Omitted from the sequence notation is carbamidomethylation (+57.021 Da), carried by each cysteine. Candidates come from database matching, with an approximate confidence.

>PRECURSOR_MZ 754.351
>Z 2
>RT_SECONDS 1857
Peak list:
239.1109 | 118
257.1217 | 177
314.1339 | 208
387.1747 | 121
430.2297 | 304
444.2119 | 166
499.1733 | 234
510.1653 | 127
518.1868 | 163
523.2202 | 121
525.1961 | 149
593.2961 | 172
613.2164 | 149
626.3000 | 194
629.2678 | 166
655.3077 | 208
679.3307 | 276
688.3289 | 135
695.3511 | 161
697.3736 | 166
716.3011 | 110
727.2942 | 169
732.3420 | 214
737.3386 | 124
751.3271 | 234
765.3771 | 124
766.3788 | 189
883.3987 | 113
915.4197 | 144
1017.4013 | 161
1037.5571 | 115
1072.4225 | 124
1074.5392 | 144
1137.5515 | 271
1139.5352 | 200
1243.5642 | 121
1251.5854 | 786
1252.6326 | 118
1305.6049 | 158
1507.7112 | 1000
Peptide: NAANN[Deamidated]GSIATYDPAK (35%); else none of these (65%)
Ion assignments:
- 239.1109: b3-H2O
- 257.1217: b3
- 430.2297: y4
- 525.1961: b6-H2O
- 593.2961: y5
- 613.2164: b7-NH3
- 626.3000: y12^2
- 688.3289: y14-H2O^2
- 765.3771: y7
- 915.4197: b10
- 1137.5515: y11
- 1251.5854: y12
- 1305.6049: y13-NH3
- 1507.7112: p

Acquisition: The sample comes from Flavobacterium johnsoniae. The sample: medium: CYE medium. The peptides result from digestion with trypsin. The mass spectrometer was timsTOF Pro.